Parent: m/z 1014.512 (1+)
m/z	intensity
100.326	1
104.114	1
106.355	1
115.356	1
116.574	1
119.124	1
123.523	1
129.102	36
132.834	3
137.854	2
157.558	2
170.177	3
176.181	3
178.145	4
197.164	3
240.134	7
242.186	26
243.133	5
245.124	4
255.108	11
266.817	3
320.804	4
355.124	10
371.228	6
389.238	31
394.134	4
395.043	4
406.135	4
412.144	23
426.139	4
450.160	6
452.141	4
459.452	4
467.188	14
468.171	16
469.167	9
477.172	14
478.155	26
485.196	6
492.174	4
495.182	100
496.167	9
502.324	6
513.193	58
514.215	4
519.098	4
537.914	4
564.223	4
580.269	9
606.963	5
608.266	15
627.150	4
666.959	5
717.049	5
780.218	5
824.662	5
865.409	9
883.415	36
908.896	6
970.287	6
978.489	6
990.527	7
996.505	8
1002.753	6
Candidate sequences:
- [-17.0265]-QENGTLKEI (confident)
Share of listed intensity explained: 55%
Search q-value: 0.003
Source protein: Centromere protein F (CENPF, P49454)
Protein's organism: Homo sapiens
Order not fixed by the main ion series: Q1-N3, K7-E8
Ions assigned: y3+ +KEI at 389.238 | y4+ +L at 502.324 | b3+ +[-17.0265]-QEN at 355.124 | b4+ +G at 412.144 | b5+ +T at 513.193 | b8+ +LKE at 883.415 | y2-H2O+ at 243.133 | y3-H2O+ at 371.228 | b4-H2O+ at 394.134 | b5-H2O+ at 495.182 | b5-NH3+ at 496.167 | b6-H2O+ at 608.266 | b8-H2O+ at 865.409 | a5+ at 485.196 | p-H2O+ at 996.505 | int. LK at 242.186

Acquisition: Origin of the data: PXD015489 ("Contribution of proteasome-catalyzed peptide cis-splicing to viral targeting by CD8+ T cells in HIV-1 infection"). Taxonomy: Homo sapiens. The workflow contained no protease digestion step. MS instrument: Orbitrap Fusion Lumos.